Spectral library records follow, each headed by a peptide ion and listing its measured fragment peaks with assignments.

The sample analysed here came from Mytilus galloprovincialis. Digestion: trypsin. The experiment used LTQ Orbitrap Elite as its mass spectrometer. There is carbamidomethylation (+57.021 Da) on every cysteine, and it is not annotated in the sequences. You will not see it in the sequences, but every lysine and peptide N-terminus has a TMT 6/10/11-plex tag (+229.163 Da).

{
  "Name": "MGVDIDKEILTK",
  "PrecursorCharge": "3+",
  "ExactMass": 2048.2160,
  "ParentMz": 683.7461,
  "ms2": [[110.071, 6], [120.081, 11], [136.076, 5], [153.456, 2], [176.159, 3], [228.914, 3], [230.170, 45, "tag ion"], [248.181, 8], [251.916, 2], [253.242, 81], [255.248, 8], [257.255, 100], [259.274, 67], [261.110, 2], [284.085, 2], [301.244, 4], [333.215, 5, "a1"], [361.211, 7, "b1"], [376.275, 14, "y1"], [418.232, 3, "b2"], [444.265, 5], [458.416, 3], [473.883, 2], [477.322, 7, "y2"], [487.310, 3], [507.674, 2], [553.194, 2], [572.393, 3, "y3-H2O"], [590.406, 11, "y3"], [592.898, 3], [619.409, 2], [632.327, 19, "b4"], [636.111, 3], [637.183, 2], [703.490, 5, "y4"], [708.343, 14], [745.411, 4, "b5"], [772.450, 3], [797.423, 3], [803.343, 3], [832.526, 8, "y5"], [860.435, 5, "b6"], [862.434, 3], [913.548, 3], [914.477, 3], [923.551, 3], [947.059, 3], [1033.670, 3], [1125.048, 3], [1125.565, 3], [1191.623, 5], [1210.705, 5], [1253.336, 4], [1275.689, 5], [1299.204, 3], [1304.699, 5], [1374.788, 3], [1552.480, 3], [1734.952, 17], [1736.936, 9], [1800.022, 4], [1816.065, 4], [1904.227, 4], [1941.802, 5]]
}
Certainty: 99%

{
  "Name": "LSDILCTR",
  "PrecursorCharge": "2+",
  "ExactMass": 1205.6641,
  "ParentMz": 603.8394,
  "ms2": [[110.071, 5], [112.087, 2, "immonium R-NH3"], [133.043, 6, "immonium C(cam)"], [136.075, 2], [158.092, 4, "y1-NH3"], [175.119, 16, "y1"], [175.156, 3], [188.159, 3], [230.170, 28, "tag ion"], [236.231, 2], [253.241, 38], [255.261, 39], [257.255, 66], [259.140, 5, "y2-NH3"], [259.274, 39], [262.084, 2], [269.568, 2], [276.166, 2, "y2"], [276.226, 2], [288.490, 2], [301.663, 2], [306.284, 2], [307.947, 2], [315.260, 8, "a1"], [316.149, 6, "internal SDI"], [327.036, 2], [343.254, 4, "b1"], [376.275, 5], [388.818, 2], [419.171, 7, "y3-NH3"], [430.286, 2, "b2"], [483.257, 2], [497.098, 2], [497.726, 2], [501.870, 2], [512.359, 2], [545.313, 49, "b3"], [573.071, 2], [596.411, 2], [618.381, 2], [630.401, 5, "a4"], [658.397, 37, "b4"], [662.365, 37, "y5"], [733.469, 3], [743.487, 3, "a5"], [771.479, 14, "b5"], [777.394, 6, "y6"], [787.115, 3], [797.806, 3], [819.852, 2], [826.124, 2], [828.425, 3], [854.495, 4], [864.424, 21, "y7"], [877.544, 4], [903.513, 4], [977.509, 16], [1014.060, 3], [1031.517, 6], [1032.519, 11], [1037.065, 3], [1048.547, 13], [1049.545, 100], [1052.556, 18]]
}
Certainty: 99%

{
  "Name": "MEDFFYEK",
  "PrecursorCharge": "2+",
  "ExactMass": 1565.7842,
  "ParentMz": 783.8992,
  "ms2": [[110.071, 17], [119.782, 3], [120.081, 8, "immonium F"], [132.141, 3], [136.075, 5, "immonium Y"], [168.568, 3], [175.156, 3], [186.154, 3], [188.160, 5], [191.000, 3], [197.066, 3], [198.262, 3], [230.170, 65, "tag ion"], [251.224, 3], [251.248, 72], [253.255, 7], [255.261, 96], [257.255, 93], [259.262, 5], [261.268, 100], [277.087, 3], [333.216, 4, "a1"], [346.567, 3], [361.211, 13, "b1"], [376.276, 19, "y1"], [378.281, 3], [466.618, 3], [467.858, 3], [490.253, 6, "b2"], [505.317, 13, "y2"], [517.246, 7], [531.507, 3], [533.294, 4], [558.263, 4], [569.529, 5], [569.611, 4], [605.280, 59, "b3"], [645.318, 4], [668.381, 11, "y3"], [720.817, 4], [724.350, 7, "a4"], [752.350, 29, "b4"], [798.895, 4], [815.447, 12, "y4"], [842.407, 11], [871.419, 13, "a5"], [899.413, 16, "b5"], [949.330, 5], [962.515, 12, "y5"], [1011.387, 4], [1034.483, 8, "a6"], [1062.476, 9, "b6"], [1096.578, 4], [1126.773, 5], [1188.737, 5], [1294.833, 5], [1306.955, 5], [1337.626, 10], [1391.648, 5], [1404.120, 6], [1408.663, 23], [1410.655, 37], [1412.669, 28], [1471.593, 8]]
}
Certainty: 99%

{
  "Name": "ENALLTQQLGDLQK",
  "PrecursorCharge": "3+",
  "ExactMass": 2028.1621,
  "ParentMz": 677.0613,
  "ms2": [[101.070, 9, "immonium Q"], [107.019, 5], [110.071, 7], [120.081, 5], [136.075, 9], [142.065, 5], [173.106, 5], [192.498, 5], [196.425, 4], [196.643, 5], [197.128, 7], [230.113, 10, "internal TQ"], [230.170, 25, "tag ion"], [251.248, 39], [255.261, 33], [257.124, 8, "internal QQ"], [257.255, 38], [259.274, 37], [359.212, 5, "b1"], [370.948, 5], [371.205, 4], [373.259, 6], [376.275, 23, "y1"], [447.796, 5], [473.254, 10, "b2"], [503.557, 5], [504.335, 22, "y2"], [516.298, 10, "a3"], [530.152, 5], [544.293, 51, "b3"], [590.535, 5], [593.073, 5], [617.418, 24, "y3"], [629.380, 8, "a4"], [645.584, 5], [646.287, 5], [657.377, 100, "b4"], [732.446, 9, "y4"], [770.460, 60, "b5"], [780.414, 5], [789.465, 38, "y5"], [827.477, 6, "y13-NH3^2"], [849.284, 6], [853.493, 10, "b6-H2O"], [855.206, 5], [871.510, 33, "b6"], [880.952, 6], [898.813, 6], [902.547, 12, "y6"], [1000.568, 8], [1016.581, 6], [1154.419, 9], [1262.992, 7], [1289.640, 7], [1290.175, 7], [1304.343, 8], [1506.799, 8], [1517.130, 7], [1633.569, 8], [1671.565, 9], [1709.479, 10], [1729.809, 9], [1799.821, 8], [1896.190, 9]]
}
Certainty: 99%